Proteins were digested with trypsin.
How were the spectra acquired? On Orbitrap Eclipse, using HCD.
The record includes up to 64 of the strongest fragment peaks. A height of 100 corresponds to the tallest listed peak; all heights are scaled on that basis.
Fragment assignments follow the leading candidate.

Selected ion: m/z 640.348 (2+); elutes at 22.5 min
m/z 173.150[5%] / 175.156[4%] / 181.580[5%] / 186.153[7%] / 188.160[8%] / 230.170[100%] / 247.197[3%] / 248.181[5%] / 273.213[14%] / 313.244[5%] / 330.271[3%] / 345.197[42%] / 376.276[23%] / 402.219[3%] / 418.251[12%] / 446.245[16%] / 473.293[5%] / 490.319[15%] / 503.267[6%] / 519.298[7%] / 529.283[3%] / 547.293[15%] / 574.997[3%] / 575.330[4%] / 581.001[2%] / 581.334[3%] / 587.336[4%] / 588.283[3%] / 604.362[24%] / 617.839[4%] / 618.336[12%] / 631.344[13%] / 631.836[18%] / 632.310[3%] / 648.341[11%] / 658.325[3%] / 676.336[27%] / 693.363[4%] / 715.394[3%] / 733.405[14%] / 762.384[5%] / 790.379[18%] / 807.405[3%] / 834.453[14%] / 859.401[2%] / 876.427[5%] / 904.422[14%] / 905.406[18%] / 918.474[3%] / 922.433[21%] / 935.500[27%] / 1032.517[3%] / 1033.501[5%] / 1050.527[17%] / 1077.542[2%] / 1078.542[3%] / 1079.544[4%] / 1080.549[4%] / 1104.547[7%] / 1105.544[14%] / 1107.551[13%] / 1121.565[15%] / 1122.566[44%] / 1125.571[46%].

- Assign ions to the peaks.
  230.170 cleaved tag, 345.197 b1, 376.276 y1, 418.251 a2, 446.245 b2, 473.293 y2-NH3, 490.319 y2, 519.298 a3, 529.283 b3-H2O, 547.293 b3, 587.336 y3-NH3, 604.362 y3, 631.344 parent-H2O²⁺, 631.836 parent-NH3²⁺, 648.341 a4, 658.325 b4-H2O, 676.336 b4, 715.394 y4-H2O, 733.405 y4, 762.384 a5, 790.379 b5, 834.453 y5, 876.427 a6, 904.422 b6, 918.474 y6-NH3, 935.500 y6

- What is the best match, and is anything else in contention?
  [+229.1629]-DTTENNK[+229.1629]
Conf.: firm, 99%
Other possibilities: n/a